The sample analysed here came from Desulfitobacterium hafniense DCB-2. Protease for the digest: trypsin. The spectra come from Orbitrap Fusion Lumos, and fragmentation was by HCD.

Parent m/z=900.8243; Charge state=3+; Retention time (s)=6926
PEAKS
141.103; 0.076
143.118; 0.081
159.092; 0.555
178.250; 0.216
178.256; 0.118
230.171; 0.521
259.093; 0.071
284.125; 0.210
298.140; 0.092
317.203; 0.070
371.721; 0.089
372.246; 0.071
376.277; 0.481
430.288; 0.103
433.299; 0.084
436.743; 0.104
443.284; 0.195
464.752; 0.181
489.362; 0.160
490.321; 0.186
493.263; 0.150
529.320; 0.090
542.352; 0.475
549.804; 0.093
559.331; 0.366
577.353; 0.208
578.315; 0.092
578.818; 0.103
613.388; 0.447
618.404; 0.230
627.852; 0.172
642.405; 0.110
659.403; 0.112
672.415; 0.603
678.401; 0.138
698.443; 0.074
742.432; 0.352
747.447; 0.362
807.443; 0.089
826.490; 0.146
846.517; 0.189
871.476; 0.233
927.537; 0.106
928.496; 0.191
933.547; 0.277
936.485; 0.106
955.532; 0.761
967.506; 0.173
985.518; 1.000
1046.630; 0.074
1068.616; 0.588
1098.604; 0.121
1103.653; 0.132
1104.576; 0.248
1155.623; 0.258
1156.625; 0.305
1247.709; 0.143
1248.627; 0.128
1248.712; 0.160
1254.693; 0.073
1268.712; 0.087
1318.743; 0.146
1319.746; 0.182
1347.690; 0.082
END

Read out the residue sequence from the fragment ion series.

In neutral form, the 3+ precursor at m/z 900.8243 has a mass of 2699.451 Da.

y ladder as read from the C-terminus, with water plus a proton (19.018) as the base:
y1 376.277: +357.259 = K(+229.16)
y2 433.299: +57.022 = G
y3 490.321: +57.022 = G
y4 577.353: +87.032 = S
y5 678.401: +101.048 = T
y6 807.443: +129.042 = E
y7 936.485: +129.042 = E
y9 1104.576: +168.091 = a gap that could be A + P
y11 1248.627: +144.051 = a gap that could be G + S
y12 1347.690: +99.063 = V
Subtracting the last y ion from MH+: 1352.77 = residues left unassigned

The b ladder begins at 1.007 (a proton) and is read from the N-terminus:
b1 317.203: +316.196 = S with the terminal +229.16
b2 430.288: +113.085 = L/I
b3 559.331: +129.043 = E
b4 672.415: +113.084 = L/I
b6 826.490: +154.075 = a gap that could be G + P
b7 955.532: +129.042 = E
b8 1068.616: +113.084 = L/I
b9 1254.693: +186.077 = W

The complement of y 1347.690 lies 99.08 from b 1254.693: V

Result: (tmt)-SLEL<154.075>ELWVV<144.051><168.091>EETSGGK(tmt), incomplete where a mass is shown. Leu and Ile weigh the same, so both are written L.

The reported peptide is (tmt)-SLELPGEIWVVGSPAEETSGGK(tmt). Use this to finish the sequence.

Gap 154.075 -> PG (154.074)
Gap 144.051 -> GS (144.053)
Gap 168.091 -> PA (168.090)
The peptide's calculated mass is 2699.442 Da.

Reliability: 99%
Fragment ions: 955.532 = b7+, 672.415 = b4+, 1068.616 = b8+, 159.092 = Imm-W, 230.171 = whole tag, 376.277 = y1+, 559.331 = b3+, 1104.576 = y9+, 284.125 = internal-PGE, 577.353 = y4+, 490.321 = y3+, 826.490 = b6+, 678.401 = y5+, 1248.627 = y11+, 927.537 = a7+, 936.485 = y7+, 430.288 = b2+, 298.140 = internal-PAE, 807.443 = y6+, 433.299 = y2+, 1347.690 = y12+, 1254.693 = b9+, 317.203 = b1+